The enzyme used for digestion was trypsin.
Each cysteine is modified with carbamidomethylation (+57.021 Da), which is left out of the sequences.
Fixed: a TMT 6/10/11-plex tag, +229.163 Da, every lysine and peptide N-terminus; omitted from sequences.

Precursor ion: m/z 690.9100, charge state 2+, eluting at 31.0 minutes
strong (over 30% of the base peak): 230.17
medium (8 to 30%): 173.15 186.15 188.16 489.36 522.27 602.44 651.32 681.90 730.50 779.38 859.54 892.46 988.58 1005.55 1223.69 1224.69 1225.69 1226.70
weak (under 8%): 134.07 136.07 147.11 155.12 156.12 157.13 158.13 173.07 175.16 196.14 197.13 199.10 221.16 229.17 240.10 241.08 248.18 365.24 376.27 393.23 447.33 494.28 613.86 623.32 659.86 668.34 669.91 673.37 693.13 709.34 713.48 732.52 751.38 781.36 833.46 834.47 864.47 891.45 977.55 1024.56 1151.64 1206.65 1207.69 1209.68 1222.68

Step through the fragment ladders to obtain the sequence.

The uncharged mass of the precursor at m/z 690.9100 (2+) is 1379.805 Da.

y series read C-terminus first; origin at water plus a proton (19.018):
y1 376.27: +357.25 = K(+229.16)
y2 489.36: +113.09 = L/I
y3 602.44: +113.08 = L/I
y4 730.50: +128.06 = Q
y5 859.54: +129.04 = E
y6 988.58: +129.04 = E
Spacing between the final y ion and MH+: 392.23 = Y with the terminal +229.16

Reading the b ions from the N-terminus, with a proton (1.007) as the start:
b1 393.23: +392.22 = Y with the terminal +229.16
b2 522.27: +129.04 = E
b3 651.32: +129.05 = E
b4 779.38: +128.06 = Q
b5 892.46: +113.08 = L/I
b6 1005.55: +113.09 = L/I
Remainder from the last b ion to MH+ minus water: 357.25 = K(+229.16)

It matches YEEQILK, which is 1379.807 Da by calculation. The steps do not tell L from I, so the letters chosen there are not shown by the ladders.

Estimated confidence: 0.99
Annotation:
230.17: tag ion
651.32: b3
779.38: b4
602.44: y3
489.36: y2
892.46: b5
859.54: y5
1005.55: b6
988.58: y6
522.27: b2
730.50: y4
681.90: prec-H2O(2+)
376.27: y1
393.23: b1
751.38: a4
494.28: a2
623.32: a3
365.24: a1
136.07: Imm-Y
864.47: a5
713.48: y4-NH3
977.55: a6